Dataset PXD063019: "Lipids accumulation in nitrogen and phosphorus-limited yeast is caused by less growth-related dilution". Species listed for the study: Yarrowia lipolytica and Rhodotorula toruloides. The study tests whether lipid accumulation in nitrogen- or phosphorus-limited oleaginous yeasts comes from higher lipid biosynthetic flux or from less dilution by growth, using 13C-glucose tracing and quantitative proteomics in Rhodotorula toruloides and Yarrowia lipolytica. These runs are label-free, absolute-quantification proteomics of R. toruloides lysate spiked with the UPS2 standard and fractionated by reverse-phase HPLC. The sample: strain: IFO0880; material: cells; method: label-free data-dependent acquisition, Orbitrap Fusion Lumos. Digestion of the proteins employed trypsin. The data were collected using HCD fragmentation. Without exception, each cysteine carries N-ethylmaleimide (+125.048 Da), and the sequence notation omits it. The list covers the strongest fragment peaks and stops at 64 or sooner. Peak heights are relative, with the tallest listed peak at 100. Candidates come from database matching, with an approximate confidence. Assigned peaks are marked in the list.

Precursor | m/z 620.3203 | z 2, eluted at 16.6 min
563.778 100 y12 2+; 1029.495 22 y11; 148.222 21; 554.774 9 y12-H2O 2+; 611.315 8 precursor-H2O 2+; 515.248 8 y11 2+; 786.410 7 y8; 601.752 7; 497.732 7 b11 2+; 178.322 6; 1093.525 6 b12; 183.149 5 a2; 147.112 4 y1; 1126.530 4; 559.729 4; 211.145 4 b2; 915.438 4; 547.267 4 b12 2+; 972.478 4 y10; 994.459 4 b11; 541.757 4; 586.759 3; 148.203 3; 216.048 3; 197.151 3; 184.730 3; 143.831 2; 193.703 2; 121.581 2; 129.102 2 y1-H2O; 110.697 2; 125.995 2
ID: LPGGEGTSHSAVK 99%
PTMs: none
Calculated mass: 1238.6255 Da
Bond coverage: 6 of 12
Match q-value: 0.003
Observed mass: 1238.626 Da
Residues whose order the peaks leave open: G4-E5, G6-A11